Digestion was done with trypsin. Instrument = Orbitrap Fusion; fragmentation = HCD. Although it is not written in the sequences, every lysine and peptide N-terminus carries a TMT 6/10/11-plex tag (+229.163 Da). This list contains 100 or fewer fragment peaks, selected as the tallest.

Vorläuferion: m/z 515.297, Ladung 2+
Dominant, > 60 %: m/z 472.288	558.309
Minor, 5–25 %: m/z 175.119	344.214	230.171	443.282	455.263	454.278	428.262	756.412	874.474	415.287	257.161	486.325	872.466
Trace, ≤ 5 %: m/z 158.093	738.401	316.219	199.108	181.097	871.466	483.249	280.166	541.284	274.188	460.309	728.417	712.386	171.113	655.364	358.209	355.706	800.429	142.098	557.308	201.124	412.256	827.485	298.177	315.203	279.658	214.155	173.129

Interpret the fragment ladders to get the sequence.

With m/z 515.297 and charge 2+, the precursor has a neutral mass of 1028.579 Da.

From the C-terminus, the y series, with water plus one proton (19.018) as its origin:
y1 175.119: +156.101 = R
y2 274.188: +99.069 = V
y4 472.288: +198.100 = a gap that could be P + T
Last y -> MH+ (whole peptide): 557.30 = a gap (residues unknown)

b-ion ladder, read starting at the N-terminus, from a single proton (1.007):
b1 344.214: +343.207 = N with the terminal +229.16
b2 443.282: +99.068 = V
b3 558.309: +115.027 = D
b4 655.364: +97.055 = P
b5 756.412: +101.048 = T
Last b -> MH+ - H2O (whole peptide): 255.16 = a gap that could be R + V

The peptide that matches is NVDPTVR, with a calculated mass of 1028.582 Da.

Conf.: 0.99
Fragment ions:
m/z 175.119: y1
m/z 274.188: y2
m/z 472.288: y4
m/z 344.214: b1
m/z 443.282: b2
m/z 558.309: b3
m/z 655.364: b4
m/z 756.412: b5
m/z 158.093: y1-NH3
m/z 257.161: y2-NH3
m/z 358.209: y3-NH3
m/z 454.278: y4-H2O
m/z 455.263: y4-NH3
m/z 541.284: b3-NH3
m/z 738.401: b5-H2O
m/z 316.219: a1
m/z 415.287: a2
m/z 728.417: a5
m/z 171.113: int PT-CO
m/z 173.129: int TV-CO
m/z 181.097: int PT-H2O
m/z 199.108: int PT
m/z 201.124: int TV
m/z 280.166: int PTV-H2O
m/z 298.177: int PTV
m/z 230.171: intact tag